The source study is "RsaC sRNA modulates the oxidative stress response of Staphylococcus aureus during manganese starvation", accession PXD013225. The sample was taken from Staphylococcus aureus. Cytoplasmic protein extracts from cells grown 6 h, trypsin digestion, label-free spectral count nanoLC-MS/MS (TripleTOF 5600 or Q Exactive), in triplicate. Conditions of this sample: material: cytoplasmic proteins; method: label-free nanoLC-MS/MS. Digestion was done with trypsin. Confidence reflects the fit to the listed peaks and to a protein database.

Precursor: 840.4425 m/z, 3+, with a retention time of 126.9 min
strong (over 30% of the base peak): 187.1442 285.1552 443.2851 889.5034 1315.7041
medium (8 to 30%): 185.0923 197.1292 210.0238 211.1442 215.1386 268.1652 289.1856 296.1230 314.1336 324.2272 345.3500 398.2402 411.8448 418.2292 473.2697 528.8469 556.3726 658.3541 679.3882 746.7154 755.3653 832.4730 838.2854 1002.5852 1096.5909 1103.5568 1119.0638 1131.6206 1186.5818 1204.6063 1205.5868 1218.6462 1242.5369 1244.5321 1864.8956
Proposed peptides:
1) TLNSC(+57.02)GVKTAATPSEIGSTLIEAAK, probability 90%
Theoretical neutral mass: 2518.2949 Da
Precursor mass error: +4.3 ppm
Share of listed intensity explained: 54%
From protein: Succinate--CoA ligase [ADP-forming] subunit alpha (sucD, P66866)
Protein's organism: Staphylococcus aureus
Precursor neutral mass: 2518.306 Da
Ions assigned: internal PS 185.0923; a2 187.1442; b2-H2O 197.1292; b2 215.1386; y3 289.1856; internal PSE-H2O 296.1230; internal PSE 314.1336; y4 418.2292; y13++ 658.3541; y8 832.4730; y9 889.5034; y10 1002.5852; b11 1103.5568; y11 1131.6206; b12-H2O 1186.5818; b12 1204.6063; y12 1218.6462; y13 1315.7041